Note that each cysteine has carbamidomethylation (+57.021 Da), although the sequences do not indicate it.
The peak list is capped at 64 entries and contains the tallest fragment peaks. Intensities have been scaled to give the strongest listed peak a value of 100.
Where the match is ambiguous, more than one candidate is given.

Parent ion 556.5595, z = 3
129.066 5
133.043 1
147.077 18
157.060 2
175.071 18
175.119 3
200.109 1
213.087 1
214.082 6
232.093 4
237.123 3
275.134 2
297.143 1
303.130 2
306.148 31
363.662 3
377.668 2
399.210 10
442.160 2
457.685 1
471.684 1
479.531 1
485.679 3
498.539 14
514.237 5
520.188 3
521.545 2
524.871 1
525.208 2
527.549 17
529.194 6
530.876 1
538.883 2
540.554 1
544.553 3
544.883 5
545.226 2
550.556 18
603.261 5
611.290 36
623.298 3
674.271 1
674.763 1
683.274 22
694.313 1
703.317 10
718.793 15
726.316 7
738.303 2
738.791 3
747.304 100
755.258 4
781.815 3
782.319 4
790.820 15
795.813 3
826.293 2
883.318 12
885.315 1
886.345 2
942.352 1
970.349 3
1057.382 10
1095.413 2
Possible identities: {"SSGACRYCDPDSHR": "99%"}
Mods: only the fixed ones | Monoisotopic mass: 1666.6576 Da | Precursor mass error: -0.6 ppm | Intensity explained: 85% | Observed mass: 1666.657 Da
Ions assigned:
| m/z | ion |
|---|---|
| 175.119 | y1 |
| 399.210 | y3 |
| 200.109 | y3^2 |
| 514.237 | y4 |
| 611.290 | y5 |
| 306.148 | y5^2 |
| 726.316 | y6 |
| 363.662 | y6^2 |
| 886.345 | y7 |
| 525.208 | y8^2 |
| 603.261 | y9^2 |
| 683.274 | y10^2 |
| 718.793 | y11^2 |
| 479.531 | y11^3 |
| 747.304 | y12^2 |
| 498.539 | y12^3 |
| 790.820 | y13^2 |
| 527.549 | y13^3 |
| 175.071 | b2 |
| 232.093 | b3 |
| 303.130 | b4 |
| 782.319 | b7 |
| 942.352 | b8 |
| 471.684 | b8^2 |
| 1057.382 | b9 |
| 529.194 | b9^2 |
| 297.143 | y5-18^2 |
| 674.271 | y10-18^2 |
| 674.763 | y10-17^2 |
| 738.303 | y12-18^2 |
| 738.791 | y12-17^2 |
| 781.815 | y13-18^2 |
| 157.060 | b2-18 |
| 214.082 | b3-18 |
| 520.188 | b9-18^2 |
| 147.077 | a2 |
| 275.134 | a4 |
| 550.556 | parent-18^3 |
| 129.066 | internal GA |
| 213.087 | internal DP |
| 133.043 | Imm-C(cam) |

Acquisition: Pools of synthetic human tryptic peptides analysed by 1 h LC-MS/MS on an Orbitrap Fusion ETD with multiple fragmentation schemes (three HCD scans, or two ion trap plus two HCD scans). Sample conditions: run type: standard. Ion dissociation was performed by HCD. Source: synthetic peptides.